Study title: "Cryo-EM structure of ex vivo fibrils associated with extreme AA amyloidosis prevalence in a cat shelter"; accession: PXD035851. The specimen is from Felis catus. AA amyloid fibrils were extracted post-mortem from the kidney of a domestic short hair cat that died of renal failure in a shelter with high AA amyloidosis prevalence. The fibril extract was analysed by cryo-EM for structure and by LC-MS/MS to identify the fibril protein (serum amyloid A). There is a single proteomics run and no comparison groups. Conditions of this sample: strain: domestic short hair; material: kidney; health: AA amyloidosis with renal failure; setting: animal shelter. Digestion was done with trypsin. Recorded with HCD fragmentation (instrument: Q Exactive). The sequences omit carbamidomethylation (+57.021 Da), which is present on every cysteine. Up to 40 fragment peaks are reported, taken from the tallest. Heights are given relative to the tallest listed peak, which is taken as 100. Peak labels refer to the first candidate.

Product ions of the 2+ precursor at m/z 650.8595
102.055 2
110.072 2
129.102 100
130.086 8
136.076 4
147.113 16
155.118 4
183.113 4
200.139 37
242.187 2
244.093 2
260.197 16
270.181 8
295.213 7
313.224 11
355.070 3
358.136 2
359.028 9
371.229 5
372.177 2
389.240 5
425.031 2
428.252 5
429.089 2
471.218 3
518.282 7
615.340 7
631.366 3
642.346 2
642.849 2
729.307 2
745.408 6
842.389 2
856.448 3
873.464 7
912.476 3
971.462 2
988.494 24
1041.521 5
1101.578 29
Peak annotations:
147.113: y1 +K
260.197: y2 +L
389.240: y3 +E
518.282: y4 +E
631.366: y5 +I
745.408: y6 +N
873.464: y7 +Q
988.494: y8 +D
1101.578: y9 +I
615.340: y10²⁺ +K
200.139: b2 +AK
313.224: b3 +I
428.252: b4 +D
912.476: b8
1041.521: b9 +E
129.102: y1-H2O
130.086: y1-NH3
242.187: y2-H2O
371.229: y3-H2O
856.448: y7-NH3
971.462: y8-NH3
183.113: b2-NH3
295.213: b3-H2O
642.346: precursor-NH3²⁺
244.093: int. DQ
358.136: int. DQN
372.177: int. IEE
471.218: int. IDQN
102.055: imm. E
642.849: precursor-NH3²⁺+i
Likeliest peptide: AKIDQNIEELK
Est. probability: 0.99
Modified residues: none | Chemical formula: C56H97N15O20 | Theoretical neutral mass: 1299.7034 Da | Precursor mass error: +0.8 ppm | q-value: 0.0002 | Source protein: Apolipoprotein A-IV (APOA4, M3W955) | Position in protein: 188-198 | Taxon: Felis catus | Neutral mass: 1299.704 Da | Stretches of unproven order: none